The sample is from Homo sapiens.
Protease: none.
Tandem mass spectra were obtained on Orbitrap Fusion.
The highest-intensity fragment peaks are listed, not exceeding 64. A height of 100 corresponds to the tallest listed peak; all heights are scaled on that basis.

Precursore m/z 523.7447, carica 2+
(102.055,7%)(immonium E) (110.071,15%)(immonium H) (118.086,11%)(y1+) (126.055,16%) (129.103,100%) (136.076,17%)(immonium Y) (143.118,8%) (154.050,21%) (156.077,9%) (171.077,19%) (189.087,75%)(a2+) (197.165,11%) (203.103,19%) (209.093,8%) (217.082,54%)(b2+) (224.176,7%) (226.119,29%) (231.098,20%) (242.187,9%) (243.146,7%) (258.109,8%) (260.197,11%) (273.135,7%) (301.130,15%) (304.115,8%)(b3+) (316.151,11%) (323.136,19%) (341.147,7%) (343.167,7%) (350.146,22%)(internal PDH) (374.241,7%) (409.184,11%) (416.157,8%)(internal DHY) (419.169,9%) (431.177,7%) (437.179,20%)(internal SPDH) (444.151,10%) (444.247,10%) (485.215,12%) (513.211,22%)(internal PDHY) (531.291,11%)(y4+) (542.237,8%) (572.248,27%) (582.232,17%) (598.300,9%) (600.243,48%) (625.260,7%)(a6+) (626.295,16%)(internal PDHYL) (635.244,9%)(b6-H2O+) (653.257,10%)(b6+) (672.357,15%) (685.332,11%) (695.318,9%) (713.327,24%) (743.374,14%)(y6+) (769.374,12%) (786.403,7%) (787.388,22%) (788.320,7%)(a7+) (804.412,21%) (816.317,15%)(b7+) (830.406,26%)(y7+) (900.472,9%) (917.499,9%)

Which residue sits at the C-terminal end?
Valine, symbol V.

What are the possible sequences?
SESPDHYLV
Certainty: confident, 99%

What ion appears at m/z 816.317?
It is b7+ at m/z 816.317: the first 7 residues (SESPDHY), charge 1+.

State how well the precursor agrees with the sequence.
The calculated m/z equals 523.7431; accordingly, the error equals +3.1 ppm.

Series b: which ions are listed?
b2, b3, b6 and b7.